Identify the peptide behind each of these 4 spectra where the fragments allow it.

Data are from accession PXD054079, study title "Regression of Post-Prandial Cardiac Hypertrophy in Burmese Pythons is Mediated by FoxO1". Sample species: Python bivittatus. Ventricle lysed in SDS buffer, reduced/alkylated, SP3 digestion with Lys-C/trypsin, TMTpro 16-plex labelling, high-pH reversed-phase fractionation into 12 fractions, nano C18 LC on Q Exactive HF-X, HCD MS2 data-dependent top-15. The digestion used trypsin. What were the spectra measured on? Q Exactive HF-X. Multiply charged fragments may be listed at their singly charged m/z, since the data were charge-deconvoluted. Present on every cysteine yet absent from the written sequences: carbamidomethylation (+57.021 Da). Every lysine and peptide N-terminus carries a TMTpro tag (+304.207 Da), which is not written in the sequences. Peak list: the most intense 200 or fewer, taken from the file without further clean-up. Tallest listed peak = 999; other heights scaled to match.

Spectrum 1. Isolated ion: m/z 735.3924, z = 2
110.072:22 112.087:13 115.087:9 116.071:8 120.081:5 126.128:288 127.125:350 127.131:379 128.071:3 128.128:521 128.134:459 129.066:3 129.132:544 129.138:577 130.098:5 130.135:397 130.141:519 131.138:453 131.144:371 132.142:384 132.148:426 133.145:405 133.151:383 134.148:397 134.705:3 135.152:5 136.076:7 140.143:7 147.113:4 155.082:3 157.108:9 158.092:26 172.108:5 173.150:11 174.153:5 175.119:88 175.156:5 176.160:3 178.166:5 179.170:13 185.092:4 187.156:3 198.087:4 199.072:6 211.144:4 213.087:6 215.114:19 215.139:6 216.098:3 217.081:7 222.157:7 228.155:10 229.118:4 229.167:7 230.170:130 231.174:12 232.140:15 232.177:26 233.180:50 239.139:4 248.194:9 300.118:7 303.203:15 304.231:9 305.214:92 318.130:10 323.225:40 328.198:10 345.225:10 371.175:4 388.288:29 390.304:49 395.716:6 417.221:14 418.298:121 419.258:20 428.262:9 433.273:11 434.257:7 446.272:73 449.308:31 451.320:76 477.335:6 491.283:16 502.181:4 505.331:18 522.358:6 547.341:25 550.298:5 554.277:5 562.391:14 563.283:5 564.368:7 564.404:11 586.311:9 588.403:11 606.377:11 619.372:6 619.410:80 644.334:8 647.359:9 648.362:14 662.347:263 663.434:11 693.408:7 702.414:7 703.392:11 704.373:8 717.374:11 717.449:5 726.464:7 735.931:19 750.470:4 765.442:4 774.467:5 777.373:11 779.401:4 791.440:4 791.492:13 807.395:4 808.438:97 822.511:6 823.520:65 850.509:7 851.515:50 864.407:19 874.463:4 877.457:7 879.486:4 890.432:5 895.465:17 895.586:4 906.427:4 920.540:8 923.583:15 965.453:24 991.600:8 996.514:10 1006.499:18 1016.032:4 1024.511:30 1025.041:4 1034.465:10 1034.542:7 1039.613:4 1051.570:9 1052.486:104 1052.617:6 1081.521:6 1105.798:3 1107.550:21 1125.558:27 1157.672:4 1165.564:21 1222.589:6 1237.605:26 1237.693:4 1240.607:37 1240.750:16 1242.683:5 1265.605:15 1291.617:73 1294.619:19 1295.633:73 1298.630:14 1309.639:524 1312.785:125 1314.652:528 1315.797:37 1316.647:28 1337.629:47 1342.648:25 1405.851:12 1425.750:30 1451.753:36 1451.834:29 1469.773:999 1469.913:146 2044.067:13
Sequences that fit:
1. LSTSDSETLGR (0.99)
Precursor error: +0.6 ppm | Bonds covered: 10 of 10
Fragment ions: y1 = 175.119; y2 = 232.140; y3 = 345.225; y4 = 446.272; y6 = 662.347; y7 = 777.373; y8 = 864.407; y9 = 965.453; y10 = 1052.486; b1 = 418.298; b2 = 505.331; b3 = 606.377; b4 = 693.408; b5 = 808.438; b6 = 895.465; b7 = 1024.511; b8 = 1125.558; y1-H2O = 157.108; y1-NH3 = 158.092; y2-NH3 = 215.114; y3-NH3 = 328.198; y4-H2O = 428.262; y6-H2O = 644.334; b6-H2O = 877.457; b7-H2O = 1006.499; b8-H2O = 1107.550; a1 = 390.304; a2 = 477.335; a7 = 996.514; precursor = 1469.773; int SET-H2O = 300.118; int SET = 318.130; imm. R-NH3 = 112.087; cleaved tag = 305.214; tag reporter = 126.128; tag reporter = 127.125; tag reporter = 127.131; tag reporter = 128.128; tag reporter = 128.134; tag reporter = 129.132; tag reporter = 129.138; tag reporter = 130.135; tag reporter = 130.141; tag reporter = 131.138; tag reporter = 131.144; tag reporter = 132.142; tag reporter = 132.148; tag reporter = 133.145; tag reporter = 133.151; tag reporter = 134.148; tag reporter = 135.152

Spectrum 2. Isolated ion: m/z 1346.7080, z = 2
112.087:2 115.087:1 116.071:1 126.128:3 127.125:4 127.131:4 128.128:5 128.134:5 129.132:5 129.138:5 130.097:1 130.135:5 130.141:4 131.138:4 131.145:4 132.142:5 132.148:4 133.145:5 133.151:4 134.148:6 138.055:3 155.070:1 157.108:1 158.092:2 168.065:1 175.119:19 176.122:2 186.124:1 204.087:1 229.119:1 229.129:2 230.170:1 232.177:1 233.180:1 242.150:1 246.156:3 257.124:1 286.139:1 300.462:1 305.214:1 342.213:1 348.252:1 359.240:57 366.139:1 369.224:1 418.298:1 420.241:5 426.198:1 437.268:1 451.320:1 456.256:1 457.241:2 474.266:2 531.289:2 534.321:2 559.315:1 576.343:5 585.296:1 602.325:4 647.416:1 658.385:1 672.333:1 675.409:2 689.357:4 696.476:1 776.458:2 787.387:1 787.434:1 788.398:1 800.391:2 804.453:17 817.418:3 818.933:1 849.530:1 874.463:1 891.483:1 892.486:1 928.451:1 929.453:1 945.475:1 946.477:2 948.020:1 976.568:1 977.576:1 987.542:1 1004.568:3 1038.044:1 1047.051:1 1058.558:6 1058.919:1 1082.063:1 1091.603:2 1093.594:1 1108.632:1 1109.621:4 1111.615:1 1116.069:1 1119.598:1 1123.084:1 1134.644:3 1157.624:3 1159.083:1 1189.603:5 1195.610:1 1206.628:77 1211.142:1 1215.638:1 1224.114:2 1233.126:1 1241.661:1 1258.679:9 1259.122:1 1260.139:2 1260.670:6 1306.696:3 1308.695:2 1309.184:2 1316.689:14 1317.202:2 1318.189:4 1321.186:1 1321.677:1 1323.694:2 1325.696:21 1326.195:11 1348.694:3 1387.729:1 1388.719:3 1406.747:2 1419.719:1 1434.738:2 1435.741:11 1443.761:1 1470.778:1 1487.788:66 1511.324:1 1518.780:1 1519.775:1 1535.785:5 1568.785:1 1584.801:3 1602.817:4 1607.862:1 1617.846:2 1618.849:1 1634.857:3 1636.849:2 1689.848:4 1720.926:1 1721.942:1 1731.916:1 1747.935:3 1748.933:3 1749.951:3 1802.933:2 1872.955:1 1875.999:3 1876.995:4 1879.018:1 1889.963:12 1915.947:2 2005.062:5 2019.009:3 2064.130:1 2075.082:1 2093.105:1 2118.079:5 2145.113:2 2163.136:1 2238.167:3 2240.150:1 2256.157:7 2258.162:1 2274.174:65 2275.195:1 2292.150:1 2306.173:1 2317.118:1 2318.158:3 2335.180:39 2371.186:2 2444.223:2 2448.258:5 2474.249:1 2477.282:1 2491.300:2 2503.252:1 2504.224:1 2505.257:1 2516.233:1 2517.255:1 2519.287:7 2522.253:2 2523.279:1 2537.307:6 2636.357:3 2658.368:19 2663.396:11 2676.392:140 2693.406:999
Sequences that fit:
1. DRVESLSDVETVLQQSAGDIAR (0.60)
Fragment ions: y1 = 175.119; y2 = 246.156; y3 = 359.240; y4 = 474.266; y5 = 531.289; y6 = 602.325; y7 = 689.357; y8 = 817.418; y9 = 945.475; y10 = 1058.558; y11 = 1157.624; y12 = 1258.679; y13 = 1387.729; b1 = 420.241; b2 = 576.343; b3 = 675.409; b4 = 804.453; b5 = 891.483; b6 = 1004.568; b7 = 1091.603; b8 = 1206.628; b10 = 1434.738; b11 = 1535.785; b12 = 1634.857; b13 = 1747.935; b13^2 = 874.463; b14 = 1875.999; b20^2 = 1224.114; y1-H2O = 157.108; y1-NH3 = 158.092; y2-NH3 = 229.129; y3-NH3 = 342.213; y4-H2O = 456.256; y4-NH3 = 457.241; y6-NH3 = 585.296; y7-NH3 = 672.333; y8-NH3 = 800.391; y9-NH3 = 928.451; y12-NH3 = 1241.661; y15-NH3 = 1584.801; y17-H2O^2 = 892.486; y21-NH3 = 2256.157; b2-NH3 = 559.315; b3-NH3 = 658.385; b4-NH3 = 787.434; b6-NH3 = 987.542; b8-NH3 = 1189.603; b11-NH3 = 1518.780; b12-NH3 = 1617.846; b17-NH3 = 2145.113; b19-NH3 = 2317.118; b19-NH3^2 = 1159.083; b20-NH3^2 = 1215.638; a3 = 647.416; a4 = 776.458; a6 = 976.568; a10 = 1406.747; imm. R-NH3 = 112.087; cleaved tag = 305.214; tag reporter = 126.128; tag reporter = 127.125; tag reporter = 127.131; tag reporter = 128.128; tag reporter = 128.134; tag reporter = 129.132; tag reporter = 129.138; tag reporter = 130.135; tag reporter = 130.141; tag reporter = 131.138; tag reporter = 131.145; tag reporter = 132.142; tag reporter = 132.148; tag reporter = 133.145; tag reporter = 133.151; tag reporter = 134.148; y1 iso1 = 176.122; y9-NH3 iso1 = 929.453; b11-NH3 iso1 = 1519.775; b12-NH3 iso1 = 1618.849; b13 iso1 = 1748.933; b13 iso2 = 1749.951; b14 iso1 = 1876.995

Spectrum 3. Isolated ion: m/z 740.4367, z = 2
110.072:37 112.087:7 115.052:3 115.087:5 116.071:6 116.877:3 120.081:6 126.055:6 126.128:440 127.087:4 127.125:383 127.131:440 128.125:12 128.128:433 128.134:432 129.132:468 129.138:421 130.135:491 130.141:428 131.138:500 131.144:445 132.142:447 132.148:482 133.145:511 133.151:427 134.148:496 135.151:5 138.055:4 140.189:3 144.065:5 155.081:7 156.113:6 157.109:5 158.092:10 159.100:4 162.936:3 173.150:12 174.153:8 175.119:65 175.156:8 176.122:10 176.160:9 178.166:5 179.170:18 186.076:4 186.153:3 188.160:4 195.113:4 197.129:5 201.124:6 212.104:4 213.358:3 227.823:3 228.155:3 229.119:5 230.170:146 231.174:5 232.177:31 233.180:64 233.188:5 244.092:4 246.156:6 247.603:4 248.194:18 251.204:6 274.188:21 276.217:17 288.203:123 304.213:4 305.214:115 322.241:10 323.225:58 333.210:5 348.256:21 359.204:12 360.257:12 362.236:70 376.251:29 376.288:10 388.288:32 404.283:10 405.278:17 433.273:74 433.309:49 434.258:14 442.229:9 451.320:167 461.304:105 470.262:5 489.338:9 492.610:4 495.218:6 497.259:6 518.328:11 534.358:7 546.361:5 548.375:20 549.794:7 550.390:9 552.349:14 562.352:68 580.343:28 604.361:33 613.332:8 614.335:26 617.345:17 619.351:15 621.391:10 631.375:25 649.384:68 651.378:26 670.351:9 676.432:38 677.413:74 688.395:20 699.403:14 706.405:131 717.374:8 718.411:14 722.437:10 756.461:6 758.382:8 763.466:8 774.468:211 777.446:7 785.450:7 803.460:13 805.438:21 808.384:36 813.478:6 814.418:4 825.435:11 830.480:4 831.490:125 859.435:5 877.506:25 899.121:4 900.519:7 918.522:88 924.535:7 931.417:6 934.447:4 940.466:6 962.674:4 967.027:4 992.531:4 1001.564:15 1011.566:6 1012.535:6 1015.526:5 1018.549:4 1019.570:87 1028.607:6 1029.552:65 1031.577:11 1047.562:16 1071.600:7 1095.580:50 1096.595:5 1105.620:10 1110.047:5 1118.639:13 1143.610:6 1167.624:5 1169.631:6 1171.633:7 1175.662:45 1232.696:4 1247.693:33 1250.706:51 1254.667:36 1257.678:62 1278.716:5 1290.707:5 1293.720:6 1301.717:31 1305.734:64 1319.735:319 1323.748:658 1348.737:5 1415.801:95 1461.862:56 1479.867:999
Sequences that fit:
1. GVTSGPPEK (0.99)
Precursor error: -0.1 ppm | Bonds covered: 8 of 8
Fragment ions: y1 = 451.320; y3 = 677.413; y4 = 774.468; y5 = 831.490; y6 = 918.522; y7 = 1019.570; y8 = 1118.639; b1 = 362.236; b2 = 461.304; b3 = 562.352; b4 = 649.384; b5 = 706.405; b6 = 803.460; b7 = 900.519; b8 = 1029.552; y4-H2O = 756.461; y5-H2O = 813.478; y7-H2O = 1001.564; b4-H2O = 631.375; b5-H2O = 688.395; b6-H2O = 785.450; a2 = 433.309; a3 = 534.358; a4 = 621.391; precursor = 1479.867; cleaved tag = 305.214; tag reporter = 126.128; tag reporter = 127.125; tag reporter = 127.131; tag reporter = 128.125; tag reporter = 128.128; tag reporter = 128.134; tag reporter = 129.132; tag reporter = 129.138; tag reporter = 130.135; tag reporter = 130.141; tag reporter = 131.138; tag reporter = 131.144; tag reporter = 132.142; tag reporter = 132.148; tag reporter = 133.145; tag reporter = 133.151; tag reporter = 134.148; tag reporter = 135.151

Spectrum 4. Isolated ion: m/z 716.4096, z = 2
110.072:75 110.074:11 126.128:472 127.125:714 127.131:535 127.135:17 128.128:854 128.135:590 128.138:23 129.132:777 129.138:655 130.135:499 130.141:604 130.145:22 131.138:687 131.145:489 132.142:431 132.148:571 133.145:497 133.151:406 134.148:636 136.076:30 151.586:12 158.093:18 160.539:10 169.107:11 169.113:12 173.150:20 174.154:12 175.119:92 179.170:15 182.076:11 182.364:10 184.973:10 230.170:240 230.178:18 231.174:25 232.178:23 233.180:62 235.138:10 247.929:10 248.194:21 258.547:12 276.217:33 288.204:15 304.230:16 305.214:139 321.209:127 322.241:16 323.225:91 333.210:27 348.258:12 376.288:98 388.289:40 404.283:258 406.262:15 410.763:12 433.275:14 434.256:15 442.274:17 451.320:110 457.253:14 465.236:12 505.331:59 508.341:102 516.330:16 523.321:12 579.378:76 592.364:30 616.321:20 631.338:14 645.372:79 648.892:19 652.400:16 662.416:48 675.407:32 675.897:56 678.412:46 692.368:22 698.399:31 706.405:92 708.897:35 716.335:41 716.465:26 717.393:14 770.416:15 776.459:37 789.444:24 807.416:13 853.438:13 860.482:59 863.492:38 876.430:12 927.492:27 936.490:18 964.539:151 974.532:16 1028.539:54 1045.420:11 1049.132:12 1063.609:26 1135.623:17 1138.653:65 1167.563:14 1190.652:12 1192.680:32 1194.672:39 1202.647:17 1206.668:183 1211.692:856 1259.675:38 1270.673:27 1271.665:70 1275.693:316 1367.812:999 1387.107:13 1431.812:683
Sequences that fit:
1. VTSNM(+15.99)AGK (0.90)
Precursor error: -0.1 ppm | Bonds covered: 7 of 7
Fragment ions: y1 = 451.320; y2 = 508.341; y3 = 579.378; y6 = 927.492; y7 = 1028.539; b1 = 404.283; b2 = 505.331; b3 = 592.364; b4 = 706.405; b5 = 853.438; y4-CH4SO = 662.416; y5-CH4SO = 776.459; y6-CH4SO = 863.492; y7-CH4SO = 964.539; b5-CH4SO = 789.444; b6-CH4SO = 860.482; a1 = 376.288; a4 = 678.412; precursor = 1431.812; cleaved tag = 305.214; tag reporter = 126.128; tag reporter = 127.125; tag reporter = 127.131; tag reporter = 127.135; tag reporter = 128.128; tag reporter = 128.135; tag reporter = 128.138; tag reporter = 129.132; tag reporter = 129.138; tag reporter = 130.135; tag reporter = 130.141; tag reporter = 130.145; tag reporter = 131.138; tag reporter = 131.145; tag reporter = 132.142; tag reporter = 132.148; tag reporter = 133.145; tag reporter = 133.151; tag reporter = 134.148